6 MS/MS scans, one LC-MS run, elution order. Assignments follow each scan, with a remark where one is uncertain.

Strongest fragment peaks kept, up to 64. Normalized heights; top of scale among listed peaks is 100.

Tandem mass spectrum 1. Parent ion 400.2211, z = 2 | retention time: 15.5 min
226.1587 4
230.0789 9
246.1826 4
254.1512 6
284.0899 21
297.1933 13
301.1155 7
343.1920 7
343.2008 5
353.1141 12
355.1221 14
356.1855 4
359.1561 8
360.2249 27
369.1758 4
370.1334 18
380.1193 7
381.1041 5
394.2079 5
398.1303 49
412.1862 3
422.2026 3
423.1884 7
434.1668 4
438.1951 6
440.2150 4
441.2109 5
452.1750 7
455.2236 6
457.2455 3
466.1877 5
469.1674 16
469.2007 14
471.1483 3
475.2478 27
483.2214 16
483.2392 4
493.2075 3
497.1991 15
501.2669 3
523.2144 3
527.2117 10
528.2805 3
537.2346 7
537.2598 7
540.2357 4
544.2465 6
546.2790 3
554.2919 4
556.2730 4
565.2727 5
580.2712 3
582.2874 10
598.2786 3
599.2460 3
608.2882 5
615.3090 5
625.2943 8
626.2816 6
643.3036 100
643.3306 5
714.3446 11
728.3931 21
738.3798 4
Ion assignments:
226.1587  a3+
246.1826  y2+
254.1512  b3+
301.1155  int. ADN
343.2008  y3-NH3+
356.1855  y7-NH3++
360.2249  y3+
369.1758  int. LS[Dehydrated]AD
370.1334  int. S[Dehydrated]ADN
422.2026  b5-H2O+
440.2150  b5+
457.2455  y4-H2O+
475.2478  y4+
528.2805  y5-H2O+
537.2346  b6-NH3+
546.2790  y5+
598.2786  y6-NH3+
615.3090  y6+
728.3931  y7+
Assignment: ALS[Dehydrated]ADNVK (confidence 70%) / ALSAD[Dehydrated]NVK (confidence 15%) / something unlisted (confidence 15%)
Too few site-determining ions to place the modification firmly.

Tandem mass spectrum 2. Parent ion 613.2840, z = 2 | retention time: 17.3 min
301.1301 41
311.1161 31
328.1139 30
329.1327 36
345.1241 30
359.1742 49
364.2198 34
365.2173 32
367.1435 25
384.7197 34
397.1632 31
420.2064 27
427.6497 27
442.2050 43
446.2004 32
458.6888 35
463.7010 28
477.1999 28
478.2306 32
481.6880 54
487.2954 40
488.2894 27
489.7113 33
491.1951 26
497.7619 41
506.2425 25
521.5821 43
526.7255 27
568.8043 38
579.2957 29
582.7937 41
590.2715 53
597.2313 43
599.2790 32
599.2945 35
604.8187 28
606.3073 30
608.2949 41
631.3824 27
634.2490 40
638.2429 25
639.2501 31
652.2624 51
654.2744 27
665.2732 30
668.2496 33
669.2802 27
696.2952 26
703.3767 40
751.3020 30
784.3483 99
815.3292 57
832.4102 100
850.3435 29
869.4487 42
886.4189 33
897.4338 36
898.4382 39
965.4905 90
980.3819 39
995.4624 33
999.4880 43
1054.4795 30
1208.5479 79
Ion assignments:
301.1301  a2+
442.2050  b3+
481.6880  b8-H2O++
590.2715  y5+
784.3483  y7+
897.4338  y8+
898.4382  y8+ 13C
980.3819  b8+
Assignment: [Formyl]-HYLGHNDDVK (confidence 35%) / something unlisted (confidence 65%)

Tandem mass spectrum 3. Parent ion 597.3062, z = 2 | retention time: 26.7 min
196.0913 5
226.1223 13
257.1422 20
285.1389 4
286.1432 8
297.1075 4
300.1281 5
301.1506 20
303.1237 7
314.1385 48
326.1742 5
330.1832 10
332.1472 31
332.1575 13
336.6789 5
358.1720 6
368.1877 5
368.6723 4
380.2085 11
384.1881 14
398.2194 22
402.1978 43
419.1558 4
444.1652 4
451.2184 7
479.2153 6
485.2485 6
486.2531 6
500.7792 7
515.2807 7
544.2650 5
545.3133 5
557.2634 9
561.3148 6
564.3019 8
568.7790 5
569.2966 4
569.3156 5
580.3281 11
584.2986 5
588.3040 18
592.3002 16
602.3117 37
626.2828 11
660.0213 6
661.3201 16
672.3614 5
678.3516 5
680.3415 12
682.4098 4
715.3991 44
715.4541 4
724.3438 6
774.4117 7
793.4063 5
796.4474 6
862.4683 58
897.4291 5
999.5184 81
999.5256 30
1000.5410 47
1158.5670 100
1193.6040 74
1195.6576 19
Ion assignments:
301.1506  y3+
314.1385  b3-H2O+
332.1472  b3+
384.1881  y4-H2O+
398.2194  int. HFL
402.1978  y4+
451.2184  a4+
479.2153  b4+
485.2485  int. HFLS
515.2807  y5+
564.3019  a5+
584.2986  y6-H2O+
588.3040  p-H2O++
592.3002  b5+
602.3117  y6+
661.3201  b6-H2O+
715.3991  y7+
774.4117  b7-H2O+
862.4683  y8+
999.5256  y9+
1193.6040  p+
Assignment: GHHFLSITGD[Dehydrated]K (confidence 85%) / GHHFLSIT[Dehydrated]GDK (confidence 5%)
Too few site-determining ions to place the modification firmly.

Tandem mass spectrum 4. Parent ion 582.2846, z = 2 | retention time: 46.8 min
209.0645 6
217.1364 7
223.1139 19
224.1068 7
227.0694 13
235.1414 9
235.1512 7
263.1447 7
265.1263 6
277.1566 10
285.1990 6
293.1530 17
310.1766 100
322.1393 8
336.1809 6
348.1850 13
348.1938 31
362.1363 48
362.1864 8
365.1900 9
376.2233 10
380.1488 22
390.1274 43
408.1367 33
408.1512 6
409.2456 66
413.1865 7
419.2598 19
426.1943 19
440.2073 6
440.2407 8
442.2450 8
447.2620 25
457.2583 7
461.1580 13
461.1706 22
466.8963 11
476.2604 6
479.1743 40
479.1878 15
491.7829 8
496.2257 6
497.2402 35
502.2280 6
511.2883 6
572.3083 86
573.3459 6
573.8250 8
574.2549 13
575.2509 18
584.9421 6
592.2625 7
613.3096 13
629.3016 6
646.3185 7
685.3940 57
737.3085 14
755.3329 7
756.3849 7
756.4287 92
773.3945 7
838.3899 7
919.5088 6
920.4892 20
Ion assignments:
227.0694  b2-H2O+
277.1566  int. IY
293.1530  y2-NH3+
310.1766  y2+
322.1393  int. SYA
348.1938  int. YAI
376.2233  int. IYV
380.1488  a3+
390.1274  b3-H2O+
408.1367  b3+
409.2456  y3+
447.2620  int. AIYV
461.1706  b4-H2O+
479.1743  b4+
572.3083  y4+
574.2549  b5-H2O+
592.2625  b5+
685.3940  y5+
737.3085  b6-H2O+
755.3329  b6+
756.4287  y6+
Assignment: [Formyl]-ESYAIYVYK (confidence 70%) / ES[Formyl]YAIYVYK (confidence 20%) / something unlisted (confidence 10%)
Too few site-determining ions to place the modification firmly.

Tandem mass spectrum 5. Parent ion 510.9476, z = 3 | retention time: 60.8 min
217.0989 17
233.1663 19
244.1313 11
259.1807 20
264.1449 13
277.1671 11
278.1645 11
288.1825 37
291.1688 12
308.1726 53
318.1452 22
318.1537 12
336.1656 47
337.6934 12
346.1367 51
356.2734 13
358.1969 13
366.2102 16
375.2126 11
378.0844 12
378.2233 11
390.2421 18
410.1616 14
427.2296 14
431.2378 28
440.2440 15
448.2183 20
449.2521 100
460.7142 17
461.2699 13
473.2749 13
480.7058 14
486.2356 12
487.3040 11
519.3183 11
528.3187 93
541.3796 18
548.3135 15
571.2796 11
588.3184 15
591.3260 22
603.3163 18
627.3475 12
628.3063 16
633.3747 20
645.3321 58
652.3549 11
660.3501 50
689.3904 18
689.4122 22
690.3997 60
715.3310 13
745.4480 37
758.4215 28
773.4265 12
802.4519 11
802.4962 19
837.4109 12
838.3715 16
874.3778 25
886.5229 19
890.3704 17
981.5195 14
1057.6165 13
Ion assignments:
308.1726  a3+
318.1537  b3-H2O+
336.1656  b3+
431.2378  b4-H2O+
449.2521  b4+
571.2796  y6-NH3+
588.3184  y6+
628.3063  y7-NH3+
645.3321  y7+
660.3501  b6+
758.4215  y8+
773.4265  b7+
886.5229  b8+
Assignment: [Formyl]-HGLIPNLLGEGVGAR (confidence 35%) / something unlisted (confidence 65%)

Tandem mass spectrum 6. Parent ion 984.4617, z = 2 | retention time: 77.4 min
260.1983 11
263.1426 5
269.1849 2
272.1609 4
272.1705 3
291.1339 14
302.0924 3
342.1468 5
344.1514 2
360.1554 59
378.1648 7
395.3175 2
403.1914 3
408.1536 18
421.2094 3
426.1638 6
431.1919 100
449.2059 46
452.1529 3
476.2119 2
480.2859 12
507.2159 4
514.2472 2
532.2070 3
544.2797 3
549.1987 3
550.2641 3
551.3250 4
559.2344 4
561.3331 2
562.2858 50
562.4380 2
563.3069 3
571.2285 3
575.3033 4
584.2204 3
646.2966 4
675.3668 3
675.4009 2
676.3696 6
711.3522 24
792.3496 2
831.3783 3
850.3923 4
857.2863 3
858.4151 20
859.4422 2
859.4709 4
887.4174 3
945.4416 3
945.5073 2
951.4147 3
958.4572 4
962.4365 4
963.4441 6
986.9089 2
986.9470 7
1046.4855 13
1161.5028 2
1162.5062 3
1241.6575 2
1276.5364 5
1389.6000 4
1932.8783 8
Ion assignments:
260.1983  y2+
263.1426  b2+
480.2859  y4+
551.3250  y5+
711.3522  y6+
858.4151  y7+
958.4572  b9-H2O+
1046.4855  y9+
1161.5028  y10+
1162.5062  y10+ 13C
1276.5364  y11+
1389.6000  y12+
Assignment: VYEALLDDGMFC[Carbamidomethyl]AGYLK picked at isotope +3 (confidence 99%)

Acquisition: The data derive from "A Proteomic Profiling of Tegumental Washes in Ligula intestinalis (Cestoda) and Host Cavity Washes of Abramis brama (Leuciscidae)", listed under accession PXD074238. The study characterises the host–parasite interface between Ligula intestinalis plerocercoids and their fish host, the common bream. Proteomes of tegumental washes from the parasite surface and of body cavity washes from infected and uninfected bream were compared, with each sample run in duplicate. Sample details: extract: PBS wash with protease inhibitors. For digestion, trypsin was used. Acquisition was done on timsTOF Pro.